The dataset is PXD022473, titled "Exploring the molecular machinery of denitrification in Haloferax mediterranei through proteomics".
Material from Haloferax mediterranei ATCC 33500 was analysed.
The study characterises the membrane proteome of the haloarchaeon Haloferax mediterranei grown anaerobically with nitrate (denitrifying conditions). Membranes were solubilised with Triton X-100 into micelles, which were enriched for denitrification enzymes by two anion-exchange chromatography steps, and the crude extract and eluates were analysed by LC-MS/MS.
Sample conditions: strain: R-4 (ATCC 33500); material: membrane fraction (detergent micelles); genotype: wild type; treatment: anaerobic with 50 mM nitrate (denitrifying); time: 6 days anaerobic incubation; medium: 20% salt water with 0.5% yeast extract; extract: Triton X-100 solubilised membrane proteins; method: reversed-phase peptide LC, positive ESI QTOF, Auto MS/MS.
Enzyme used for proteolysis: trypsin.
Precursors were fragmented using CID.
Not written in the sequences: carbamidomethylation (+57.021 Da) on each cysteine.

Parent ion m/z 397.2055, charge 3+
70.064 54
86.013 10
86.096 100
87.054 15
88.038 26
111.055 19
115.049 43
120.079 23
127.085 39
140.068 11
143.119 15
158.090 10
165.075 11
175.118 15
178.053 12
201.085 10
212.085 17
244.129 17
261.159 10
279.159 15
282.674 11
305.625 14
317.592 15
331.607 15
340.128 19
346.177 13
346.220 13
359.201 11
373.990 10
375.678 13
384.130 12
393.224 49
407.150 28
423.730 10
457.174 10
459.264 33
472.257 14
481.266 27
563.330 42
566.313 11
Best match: unknown